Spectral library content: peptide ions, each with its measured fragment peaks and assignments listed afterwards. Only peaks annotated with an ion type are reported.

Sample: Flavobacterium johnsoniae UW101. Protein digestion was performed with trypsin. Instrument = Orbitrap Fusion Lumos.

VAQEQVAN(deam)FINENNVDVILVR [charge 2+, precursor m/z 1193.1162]
  [171.112, 20.7] b2
  [175.118, 57.7] y1
  [200.102, 23.1] int. AQ
  [227.174, 11.4] int. IL
  [240.097, 17.2] int. QE-H2O
  [258.107, 37.7] int. QE
  [274.186, 15.4] y2
  [282.143, 10.5] b3-NH3
  [299.170, 39.7] b3
  [329.144, 13.5] int. AQE
  [339.165, 34.5] int. EQV-H2O
  [357.175, 15.4] int. EQV
  [386.164, 15.3] int. QEQ
  [387.270, 45.3] y3
  [410.201, 12.0] b4-H2O
  [428.211, 26.5] b4
  [457.203, 13.0] int. AQEQ
  [500.353, 37.3] y4
  [528.276, 12.4] a5
  [539.242, 17.7] b5-NH3
  [556.270, 22.2] b5
  [599.421, 100.0] y5
  [638.314, 10.8] b6-NH3
  [655.341, 15.7] b6
  [714.448, 25.7] y6
  [813.519, 12.3] y7
  [814.519, 13.0] y7 M+1
  [927.557, 27.1] y8
  [1041.597, 40.9] y9
  [1170.642, 28.4] y10
  [1267.666, 17.5] y11-NH3
  [1284.683, 80.5] y11
  [1285.682, 88.4] y11 M+1
  [1397.765, 62.9] y12
  [1544.833, 39.5] y13
  [1545.831, 58.5] y13 M+1
  [1659.869, 36.5] y14
  [1660.862, 41.5] y14 M+1
  [1730.901, 62.0] y15
  [1829.974, 17.9] y16
  [1830.968, 26.2] y16 M+1
Assignment confidence: 0.98

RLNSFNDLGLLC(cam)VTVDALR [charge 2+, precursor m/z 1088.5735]
  [158.091, 6.7] y1-NH3
  [175.118, 56.9] y1
  [201.123, 6.3] int. VT
  [271.175, 14.2] y2-NH3
  [342.212, 8.1] y3-NH3
  [359.238, 100.0] y3
  [457.241, 7.8] y4-NH3
  [474.265, 13.2] y4
  [500.747, 6.1] b9-NH3^2
  [674.381, 8.3] y6
  [732.372, 7.4] b6
  [830.375, 41.4] b7-NH3
  [847.401, 94.6] b7
  [960.476, 8.7] b8
  [1000.477, 11.6] b9-NH3
  [1017.508, 21.7] b9
  [1046.554, 9.6] y9
  [1079.559, 11.7] parent-H2O^2
  [1080.061, 85.6] parent-NH3^2
  [1102.592, 12.3] a10
  [1113.571, 7.5] b10-NH3
  [1130.588, 27.5] b10
  [1215.674, 8.0] a11
  [1216.667, 25.5] y11
  [1243.673, 15.2] b11
  [1244.668, 19.8] b11 M+1
  [1329.747, 90.5] y12
  [1502.752, 7.4] b13
  [1800.885, 11.9] b16-NH3
  [1817.905, 34.7] b16
  [1818.903, 43.2] b16 M+1
Assignment confidence: 0.99